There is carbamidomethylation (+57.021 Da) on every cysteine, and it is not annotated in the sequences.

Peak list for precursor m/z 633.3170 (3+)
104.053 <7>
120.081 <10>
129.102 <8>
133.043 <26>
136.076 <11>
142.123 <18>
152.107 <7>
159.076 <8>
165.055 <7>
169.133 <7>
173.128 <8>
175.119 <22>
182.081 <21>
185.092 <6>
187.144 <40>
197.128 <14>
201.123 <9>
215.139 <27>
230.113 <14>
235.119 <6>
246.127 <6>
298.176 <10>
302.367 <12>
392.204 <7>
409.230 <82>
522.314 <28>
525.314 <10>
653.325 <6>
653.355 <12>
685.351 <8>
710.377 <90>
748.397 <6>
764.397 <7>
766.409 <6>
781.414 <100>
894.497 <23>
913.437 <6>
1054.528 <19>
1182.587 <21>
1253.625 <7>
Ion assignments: 175.119 y1; 409.230 y3; 522.314 y4; 653.355 y5; 710.377 y6; 781.414 y7; 894.497 y8; 1054.528 y9; 1182.587 y11; 1253.625 y12; 215.139 b2; 392.204 y3-NH3; 197.128 b2-H2O; 298.176 b3-H2O; 187.144 a2; 159.076 int TG; 230.113 int TGA; 235.119 int PH; 104.053 imm. M; 133.043 imm. C(cam)
ID: LTTGANSAGACIAGMLPHR
Est. probability: 0.99
Also possible: none
Modified residues: only the fixed ones
Elemental formula: C78H132N26O25S2
Intensity explained: 76%
Order taken from the database: L1-T2, T3-S7, G9-A10, P17-H18

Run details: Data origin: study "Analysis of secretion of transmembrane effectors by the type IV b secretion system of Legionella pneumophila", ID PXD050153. The sample is from Legionella pneumophila. For digestion, trypsin was used. Instrument and fragmentation method: Q Exactive, HCD.